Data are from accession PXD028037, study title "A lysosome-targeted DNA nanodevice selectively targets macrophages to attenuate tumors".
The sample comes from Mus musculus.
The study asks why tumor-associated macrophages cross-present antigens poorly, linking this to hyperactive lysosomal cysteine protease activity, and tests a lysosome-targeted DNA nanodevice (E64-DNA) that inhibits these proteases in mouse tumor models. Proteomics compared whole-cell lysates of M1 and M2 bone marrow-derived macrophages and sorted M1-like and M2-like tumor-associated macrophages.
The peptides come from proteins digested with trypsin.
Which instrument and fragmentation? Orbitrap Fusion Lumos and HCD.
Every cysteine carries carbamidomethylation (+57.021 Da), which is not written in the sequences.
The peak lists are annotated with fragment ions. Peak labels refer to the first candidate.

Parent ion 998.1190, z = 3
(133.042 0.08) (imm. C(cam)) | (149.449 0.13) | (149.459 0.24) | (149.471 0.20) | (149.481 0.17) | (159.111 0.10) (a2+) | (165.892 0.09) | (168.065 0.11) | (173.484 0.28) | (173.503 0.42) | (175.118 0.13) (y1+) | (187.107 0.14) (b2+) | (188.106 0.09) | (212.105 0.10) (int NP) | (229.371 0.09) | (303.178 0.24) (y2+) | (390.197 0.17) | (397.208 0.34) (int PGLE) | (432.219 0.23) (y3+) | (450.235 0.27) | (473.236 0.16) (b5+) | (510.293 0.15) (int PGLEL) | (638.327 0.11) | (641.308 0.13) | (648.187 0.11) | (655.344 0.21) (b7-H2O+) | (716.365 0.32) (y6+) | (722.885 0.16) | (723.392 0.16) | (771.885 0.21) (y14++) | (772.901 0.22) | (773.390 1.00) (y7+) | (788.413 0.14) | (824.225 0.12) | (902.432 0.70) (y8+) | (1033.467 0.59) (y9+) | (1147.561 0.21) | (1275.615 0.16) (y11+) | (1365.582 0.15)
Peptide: SVSQATVENCMENPGLELMEGGNLEQR
Conf.: strong
Lower-ranked matches: none
Modifications: only the fixed ones; Formula: C120H198N36O47S3; Theoretical neutral mass: 2991.3372 Da; Precursor error: -0.7 ppm; Share of listed intensity explained: 56%; Cleavages seen: 11 of 26; Species: Mus musculus; Precursor neutral mass: 2991.335 Da; Residues the ladder does not order: S1-V2, S3-A5, T6-N13, P14-L16, E17-L18, G22-L24